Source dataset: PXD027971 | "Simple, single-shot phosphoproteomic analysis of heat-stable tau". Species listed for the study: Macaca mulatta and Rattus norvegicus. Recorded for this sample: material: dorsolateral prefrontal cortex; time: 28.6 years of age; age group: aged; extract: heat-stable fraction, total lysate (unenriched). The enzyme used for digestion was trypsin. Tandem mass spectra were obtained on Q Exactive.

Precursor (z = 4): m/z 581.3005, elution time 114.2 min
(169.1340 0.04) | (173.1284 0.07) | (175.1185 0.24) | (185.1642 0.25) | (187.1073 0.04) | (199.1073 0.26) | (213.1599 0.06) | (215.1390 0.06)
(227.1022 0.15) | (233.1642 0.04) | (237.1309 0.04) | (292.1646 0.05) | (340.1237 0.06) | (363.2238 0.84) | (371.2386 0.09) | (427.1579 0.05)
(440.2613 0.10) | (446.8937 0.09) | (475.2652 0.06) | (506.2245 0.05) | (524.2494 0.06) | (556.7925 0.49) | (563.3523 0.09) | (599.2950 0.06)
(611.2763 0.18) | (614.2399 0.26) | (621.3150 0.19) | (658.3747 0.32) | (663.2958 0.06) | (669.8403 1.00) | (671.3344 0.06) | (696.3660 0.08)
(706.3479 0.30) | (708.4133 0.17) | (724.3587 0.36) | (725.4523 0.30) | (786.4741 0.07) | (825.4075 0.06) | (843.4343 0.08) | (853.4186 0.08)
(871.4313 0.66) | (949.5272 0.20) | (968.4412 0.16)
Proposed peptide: ALSHDSIFIPESGQDPTRPVR
ID confidence: secure
Modifications: none | Backbone bonds with an ion: 10 of 20 | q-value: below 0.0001 | Observed mass: 2321.173 Da | Order taken from the database: A1-D5, S12-D15, P16-R18, P19-V20
What each peak is: 175.1185 y1+, 199.1073 internal-PT, 227.1022 internal-PE, 340.1237 internal-SHD, 363.2238 y6++, 371.2386 y3+, 427.1579 internal-SHDS, 446.8937 y12+++, 524.2494 b5+, 556.7925 y10++, 611.2763 b6+, 614.2399 internal-PESGQD, 621.3150 y11++, 669.8403 y12++, 696.3660 a7+, 706.3479 b7-H2O+, 708.4133 y6-NH3+, 724.3587 b7+, 843.4343 a8+, 853.4186 b8-H2O+, 871.4313 b8+